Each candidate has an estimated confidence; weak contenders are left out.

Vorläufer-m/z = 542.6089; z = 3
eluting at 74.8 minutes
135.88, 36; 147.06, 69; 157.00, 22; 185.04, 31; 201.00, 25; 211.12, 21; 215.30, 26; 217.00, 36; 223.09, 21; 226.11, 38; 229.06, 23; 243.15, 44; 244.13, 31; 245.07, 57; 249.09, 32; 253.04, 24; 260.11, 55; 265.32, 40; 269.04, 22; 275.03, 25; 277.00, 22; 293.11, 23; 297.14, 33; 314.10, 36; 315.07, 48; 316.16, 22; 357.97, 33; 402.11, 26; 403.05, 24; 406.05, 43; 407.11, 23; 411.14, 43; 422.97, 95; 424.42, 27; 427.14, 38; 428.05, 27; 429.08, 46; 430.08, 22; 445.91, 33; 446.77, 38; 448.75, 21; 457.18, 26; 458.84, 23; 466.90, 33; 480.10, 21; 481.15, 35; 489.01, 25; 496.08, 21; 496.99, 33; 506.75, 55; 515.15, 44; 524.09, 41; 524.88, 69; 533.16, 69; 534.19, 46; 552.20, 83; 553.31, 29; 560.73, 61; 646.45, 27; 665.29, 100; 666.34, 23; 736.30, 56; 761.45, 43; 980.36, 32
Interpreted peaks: y1 +K = 147.06 | y2 +L = 260.11 | y4 +EY = 552.20 | y5 +I = 665.29 | y6 +A = 736.30 | y8 +DE = 980.36 | b3 +DKA = 315.07 | b4 +S = 402.11 | b5 +M = 533.16 | b8 2+ +LDE = 445.91 | b9 2+ +A = 481.15 | b5-H2O = 515.15 | immonium Y = 135.88 | y4 13C = 553.31 | y5 13C = 666.34
Sequences that fit: {"DKASMLDEAIEYLK": "99%"}
PTMs: none; Elemental formula: C71H116N16O25S; Precursor error: +1.9 ppm; Bonds covered: 9 of 13; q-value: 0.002; Precursor neutral mass: 1624.805 Da

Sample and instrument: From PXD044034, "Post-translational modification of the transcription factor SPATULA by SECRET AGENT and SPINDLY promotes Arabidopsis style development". Sample from Arabidopsis thaliana. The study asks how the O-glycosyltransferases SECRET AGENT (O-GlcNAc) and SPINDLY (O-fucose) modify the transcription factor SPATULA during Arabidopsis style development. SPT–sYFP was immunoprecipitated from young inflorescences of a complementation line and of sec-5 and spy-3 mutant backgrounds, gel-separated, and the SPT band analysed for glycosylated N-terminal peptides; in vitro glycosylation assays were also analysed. Sample details: material: inflorescence. Protease for the digest: trypsin. Setup: Orbitrap Fusion, HCD. Fragment masses are of low resolution, good to about 0.5 m/z.